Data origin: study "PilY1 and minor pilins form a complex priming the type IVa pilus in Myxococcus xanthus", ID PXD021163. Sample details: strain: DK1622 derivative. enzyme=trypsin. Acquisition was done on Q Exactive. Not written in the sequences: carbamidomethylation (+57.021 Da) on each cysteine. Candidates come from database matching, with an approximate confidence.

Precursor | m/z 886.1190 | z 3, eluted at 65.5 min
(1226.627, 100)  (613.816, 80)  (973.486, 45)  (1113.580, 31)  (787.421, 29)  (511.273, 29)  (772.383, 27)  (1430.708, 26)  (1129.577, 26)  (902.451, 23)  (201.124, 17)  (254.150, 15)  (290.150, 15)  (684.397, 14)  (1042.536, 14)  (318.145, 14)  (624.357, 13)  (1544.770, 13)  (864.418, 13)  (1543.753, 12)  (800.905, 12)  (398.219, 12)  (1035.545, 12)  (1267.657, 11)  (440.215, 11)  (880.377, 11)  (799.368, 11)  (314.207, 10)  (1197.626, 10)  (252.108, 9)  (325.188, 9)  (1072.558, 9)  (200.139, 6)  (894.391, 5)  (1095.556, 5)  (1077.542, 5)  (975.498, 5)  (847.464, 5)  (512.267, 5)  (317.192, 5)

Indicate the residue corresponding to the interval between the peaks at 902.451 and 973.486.
The residue matching the gap of 71.035 is alanine (A), residue mass 71.037.

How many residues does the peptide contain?
Residue count: 25.

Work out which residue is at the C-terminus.
Arginine (R).

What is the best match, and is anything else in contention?
  AKLEELQTEAPGYPGVADYLGHAAR	very strong, 99%

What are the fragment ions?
{"y3 +AAR": 317.192, "y5 +GH": 511.273, "y6 +L": 624.357, "y7 +Y": 787.421, "y8 +D": 902.451, "y9 +A": 973.486, "y10 +V": 1072.558, "y11 +G": 1129.577, "y12 +P": 1226.627, "y12++": 613.816, "y15 +PGY": 1543.753, "y15++": 772.383, "b2 +AK": 200.139, "b6": 684.397, "b9 +QTE": 1042.536, "b10 +A": 1113.580, "b12 +PG": 1267.657, "b13 +Y": 1430.708, "b7-NH3++": 398.219, "b10-H2O": 1095.556, "PGV internal": 254.150, "PGY internal": 318.145, "PGVA internal": 325.188, "PGVAD internal": 440.215}

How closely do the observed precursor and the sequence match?
Error in ppm: +2.2 (calculated m/z 886.1170).

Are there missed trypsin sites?
Uncut after K2; total 1.

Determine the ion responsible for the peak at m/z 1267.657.
The ion at m/z 1267.657 is b12, corresponding to the first 12 residues (AKLEELQTEAPG), charge 1+.